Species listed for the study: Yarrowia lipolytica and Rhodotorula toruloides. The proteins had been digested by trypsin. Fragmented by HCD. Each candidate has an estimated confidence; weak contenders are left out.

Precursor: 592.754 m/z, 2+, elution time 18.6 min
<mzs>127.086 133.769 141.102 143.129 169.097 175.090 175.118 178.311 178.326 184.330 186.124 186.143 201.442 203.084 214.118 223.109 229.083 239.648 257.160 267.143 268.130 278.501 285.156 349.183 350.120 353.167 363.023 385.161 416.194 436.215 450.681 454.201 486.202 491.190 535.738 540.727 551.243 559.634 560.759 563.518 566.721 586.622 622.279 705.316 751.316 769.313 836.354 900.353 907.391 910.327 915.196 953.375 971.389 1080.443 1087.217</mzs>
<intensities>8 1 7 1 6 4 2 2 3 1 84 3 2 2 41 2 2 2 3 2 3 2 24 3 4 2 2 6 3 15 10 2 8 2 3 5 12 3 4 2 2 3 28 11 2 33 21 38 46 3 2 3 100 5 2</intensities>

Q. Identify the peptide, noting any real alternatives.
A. NVAMM(+15.99)ADSSSR
Posterior probability: 99%

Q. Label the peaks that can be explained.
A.
175.118 y(1)
349.183 y(3)
436.215 y(4)
551.243 y(5)
622.279 y(6)
769.313 y(7)
385.161 y(7)^2
900.353 y(8)
450.681 y(8)^2
971.389 y(9)
486.202 y(9)^2
535.738 y(10)^2
214.118 b(2)
285.156 b(3)
416.194 b(4)
705.316 y(7)-64
836.354 y(8)-64
907.391 y(9)-64
953.375 y(9)-18
454.201 y(9)-64^2
267.143 b(3)-18
268.130 b(3)-17
186.124 a(2)
257.160 a(3)
560.759 precursor-64^2
175.090 internal AM-28
203.084 internal AM
350.120 internal AMM(+15.99)